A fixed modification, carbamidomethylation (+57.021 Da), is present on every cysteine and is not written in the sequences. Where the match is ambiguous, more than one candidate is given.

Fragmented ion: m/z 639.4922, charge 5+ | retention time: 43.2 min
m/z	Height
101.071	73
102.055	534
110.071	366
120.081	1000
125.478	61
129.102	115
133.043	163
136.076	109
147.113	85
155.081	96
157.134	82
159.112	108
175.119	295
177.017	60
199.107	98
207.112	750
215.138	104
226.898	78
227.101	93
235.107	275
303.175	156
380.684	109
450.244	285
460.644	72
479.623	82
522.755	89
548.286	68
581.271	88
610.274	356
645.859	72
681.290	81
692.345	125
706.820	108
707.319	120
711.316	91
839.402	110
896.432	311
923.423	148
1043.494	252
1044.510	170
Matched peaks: y1 +R (175.12), y2 +Q (303.18), y3 +F (450.24), y4 +C (610.27), y5 +T (711.32), b7^2+ (380.68), b8 +Y (923.42), b5-H2O (548.29), a1 (102.06), a2 (215.14), internal-PG (155.08), imm Q (101.07), imm H (110.07), imm F (120.08), imm C(cam) (133.04), imm Y (136.08)
Candidate: ELHSVHGYPGTFASCMHILSEETCFQR
Match confidence: highly likely, 90%
Mods: only the fixed ones | Chemical formula: C138H205N39O43S3 | Calculated monoisotopic mass: 3192.4216 Da | Explained intensity: 53% | Bond coverage: 7 of 26 | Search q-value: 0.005 | Species: Homo sapiens | Residues the ladder does not order: E1-G7, P9-E22

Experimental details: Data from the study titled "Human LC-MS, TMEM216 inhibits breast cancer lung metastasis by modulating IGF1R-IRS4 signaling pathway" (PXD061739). Sample organism: Homo sapiens. The sample: strain: 293FT; material: cells; genotype: Flag-TMEM216 expression; treatment: Flag pull-down, bait TMEM216; extract: anti-Flag affinity eluate, SDS-PAGE gel band. Proteolytic enzyme: trypsin. Mass spectrometer Q Exactive, fragmentation HCD.